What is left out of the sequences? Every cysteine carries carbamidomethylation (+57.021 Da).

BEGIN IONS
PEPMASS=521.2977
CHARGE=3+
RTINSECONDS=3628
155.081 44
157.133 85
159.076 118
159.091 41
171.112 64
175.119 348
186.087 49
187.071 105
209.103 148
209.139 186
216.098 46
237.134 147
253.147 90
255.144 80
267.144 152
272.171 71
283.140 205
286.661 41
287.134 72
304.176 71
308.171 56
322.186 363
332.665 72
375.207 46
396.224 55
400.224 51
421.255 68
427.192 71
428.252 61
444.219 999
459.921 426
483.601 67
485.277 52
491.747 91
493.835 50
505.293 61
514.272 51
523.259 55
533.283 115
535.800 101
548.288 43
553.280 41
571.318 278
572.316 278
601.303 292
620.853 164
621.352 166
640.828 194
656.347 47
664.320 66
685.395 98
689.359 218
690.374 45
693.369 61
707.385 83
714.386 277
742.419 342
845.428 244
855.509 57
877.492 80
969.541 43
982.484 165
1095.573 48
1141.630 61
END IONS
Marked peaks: y1 +R 175.12; y4 +PGD 444.22; y5 +K 572.32; y5 2+ 286.66; y6 +L 685.40; y7 +G 742.42; y8 +L 855.51; y8 2+ 428.25; y9 +N 969.54; y9 2+ 485.28; y10 2+ +T 535.80; y11 +A 1141.63; y11 2+ 571.32; y12 2+ +V 620.85; y13 3+ +H 459.92; y14 3+ +A 483.60; b3 +LAH 322.19; b4 +V 421.26; b7 +ATN 707.39; b9 +LG 877.49; y4-NH3 427.19; b3-H2O 304.18; a2 157.13; int PG 155.08; int VA 171.11; int AH 209.10; int HV-CO 209.14; int TN 216.10; int HV 237.13; int ATN 287.13; int AHV 308.17; y12 2+ M+1 621.35
ID: LAHVATNLGLKPGDR [0.99]
Modified residues: none
Molecular formula: C68H116N22O20
Precursor error: -1.5 ppm
Intensity explained: 61%
Backbone bonds with an ion: 12 of 14
Source protein: Long-chain-fatty-acid--CoA ligase, putative (SPOA0282, Q5LKU7)
Position in protein: 41-55
Observed mass: 1560.871 Da

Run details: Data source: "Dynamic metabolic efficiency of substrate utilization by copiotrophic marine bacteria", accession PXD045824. The study covers Alteromonas macleodii and Ruegeria pomeroyi DSS-3. Recorded for this sample: strain: DSS-3; material: cells; medium: acetate. Digestion was done with trypsin. Spectra from Orbitrap Fusion.